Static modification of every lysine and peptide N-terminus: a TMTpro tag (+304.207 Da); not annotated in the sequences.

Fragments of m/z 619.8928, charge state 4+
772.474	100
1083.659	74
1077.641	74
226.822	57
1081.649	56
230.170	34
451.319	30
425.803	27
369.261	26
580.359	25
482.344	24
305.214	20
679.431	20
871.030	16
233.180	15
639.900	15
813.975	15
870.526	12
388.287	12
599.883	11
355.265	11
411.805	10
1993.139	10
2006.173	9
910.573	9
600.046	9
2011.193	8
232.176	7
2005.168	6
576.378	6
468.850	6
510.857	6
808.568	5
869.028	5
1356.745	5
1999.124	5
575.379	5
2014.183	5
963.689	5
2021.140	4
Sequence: KIIGEESKVEK
Confidence: 99%
Also possible: nothing close
Modifications: only the fixed ones
Elemental formula: C87[13C]28H198N18[15N]8O31
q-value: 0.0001
Source protein: Pseudouridylate synthase (rsuA2, Q6MLP0)
Protein positions: 139-149
Taxon: Bdellovibrio bacteriovorus
Precursor neutral mass: 2475.542 Da
Matched peaks: tag ion = 305.21; b1^2 = 369.26; b2^2 = 425.80; y1 = 451.32; b3^2 = 482.34; b4^2 = 510.86; b5^2 = 575.38; y2 = 580.36; y5^2 = 599.88; b8^3 = 600.05; b6^2 = 639.90; y3 = 679.43; y9^2 = 813.98; y10^2 = 870.53; y10^2 M+1 = 871.03; b3 = 963.69

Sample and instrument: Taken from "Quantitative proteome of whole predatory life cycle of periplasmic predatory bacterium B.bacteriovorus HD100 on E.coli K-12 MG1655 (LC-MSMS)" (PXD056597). The sample is from Bdellovibrio bacteriovorus HD100. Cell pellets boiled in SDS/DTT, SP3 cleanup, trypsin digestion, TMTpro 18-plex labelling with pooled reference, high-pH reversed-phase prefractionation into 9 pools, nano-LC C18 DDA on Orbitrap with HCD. The sample: strain: HD100 and K-12 MG1655; material: cell pellet; genotype: wild type; medium: Ca/HEPES buffer. Protease used: trypsin. Instrument: Orbitrap Fusion Lumos.